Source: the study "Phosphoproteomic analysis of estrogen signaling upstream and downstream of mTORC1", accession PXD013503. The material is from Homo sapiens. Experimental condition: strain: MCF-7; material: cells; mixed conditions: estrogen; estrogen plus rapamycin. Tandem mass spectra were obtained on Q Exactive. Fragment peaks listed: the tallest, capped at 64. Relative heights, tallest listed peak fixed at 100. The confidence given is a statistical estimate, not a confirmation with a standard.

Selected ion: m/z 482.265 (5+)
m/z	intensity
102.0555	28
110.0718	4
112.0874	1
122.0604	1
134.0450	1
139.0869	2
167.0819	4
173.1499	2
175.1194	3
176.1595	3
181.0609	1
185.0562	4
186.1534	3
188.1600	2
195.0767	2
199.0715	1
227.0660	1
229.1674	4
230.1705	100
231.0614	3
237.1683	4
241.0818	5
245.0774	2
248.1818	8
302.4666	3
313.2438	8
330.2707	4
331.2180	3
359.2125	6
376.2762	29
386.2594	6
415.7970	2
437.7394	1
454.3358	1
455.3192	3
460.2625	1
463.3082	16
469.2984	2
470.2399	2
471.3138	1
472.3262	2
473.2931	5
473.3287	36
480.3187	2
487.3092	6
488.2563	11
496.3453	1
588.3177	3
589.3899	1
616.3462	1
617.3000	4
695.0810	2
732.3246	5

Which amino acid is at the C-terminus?
Lysine, K.

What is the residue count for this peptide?
Its length is 12 residues.

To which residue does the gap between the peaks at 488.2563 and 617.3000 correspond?
For a gap of 129.0437, the match is glutamate (E), with residue mass 129.0426.

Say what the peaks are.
{"376.2762": "y1", "473.3287": "y2", "237.1683": "y2(2+)", "415.7970": "y3(2+)", "480.3187": "y4(2+)", "359.2125": "b1", "488.2563": "b2", "617.3000": "b3", "732.3246": "b4", "455.3192": "y2-H2O", "471.3138": "y4-H2O(2+)", "331.2180": "a1", "460.2625": "a2", "588.3177": "DK(+229.16)D internal", "616.3462": "EEK(+229.16) internal", "102.0555": "Imm-E", "230.1705": "cleaved tag"}

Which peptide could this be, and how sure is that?
(+229.16)-EEEDK(+229.16)DDEEK(+229.16)PK(+229.16)
Reliability: very strong, 99%
Runners-up: n/a